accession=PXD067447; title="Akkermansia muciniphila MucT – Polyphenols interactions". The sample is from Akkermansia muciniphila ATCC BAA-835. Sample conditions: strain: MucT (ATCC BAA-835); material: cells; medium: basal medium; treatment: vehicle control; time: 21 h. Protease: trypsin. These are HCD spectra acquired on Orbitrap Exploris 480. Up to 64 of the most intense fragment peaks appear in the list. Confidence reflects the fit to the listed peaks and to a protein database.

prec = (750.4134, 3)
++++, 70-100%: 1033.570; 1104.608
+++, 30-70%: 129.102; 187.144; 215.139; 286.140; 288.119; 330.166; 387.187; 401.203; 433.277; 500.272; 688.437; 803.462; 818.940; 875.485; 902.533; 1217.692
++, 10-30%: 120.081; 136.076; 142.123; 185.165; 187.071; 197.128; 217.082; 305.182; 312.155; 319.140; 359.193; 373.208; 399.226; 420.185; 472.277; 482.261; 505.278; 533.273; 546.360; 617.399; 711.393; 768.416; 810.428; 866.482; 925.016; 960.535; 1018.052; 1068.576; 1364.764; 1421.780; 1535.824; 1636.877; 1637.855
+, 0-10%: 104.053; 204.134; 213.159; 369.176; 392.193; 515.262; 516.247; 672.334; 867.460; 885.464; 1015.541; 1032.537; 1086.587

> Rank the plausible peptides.
1. ITDAVITNGFLAMVDAAIKTGK - almost certain

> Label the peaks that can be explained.
104.053 → immonium M
120.081 → immonium F
129.102 → y1-H2O+
185.165 → internal VI-CO
187.071 → internal DA
187.144 → a2+
197.128 → b2-H2O+
204.134 → y2+
213.159 → internal VI
215.139 → b2+
217.082 → internal TD
286.140 → internal DAV
288.119 → internal TDA
305.182 → y3+
312.155 → b3-H2O+
319.140 → internal NGF
330.166 → b3+
373.208 → a4+
387.187 → internal TDAV
399.226 → internal DAVI
401.203 → b4+
420.185 → internal TNGF
433.277 → y4+
472.277 → a5+
482.261 → b5-H2O+
500.272 → b5+
546.360 → y5+
617.399 → y6+
688.437 → y7+
711.393 → y14++
768.416 → y15++
803.462 → y8+
818.940 → y16++
866.482 → y17-H2O++
867.460 → b9-H2O+
875.485 → y17++
885.464 → b9+
902.533 → y9+
925.016 → y18++
960.535 → y19++
1018.052 → y20++
1032.537 → b10+
1033.570 → y10+
1068.576 → y21++
1104.608 → y11+
1217.692 → y12+
1364.764 → y13+
1421.780 → y14+
1535.824 → y15+
1636.877 → y16+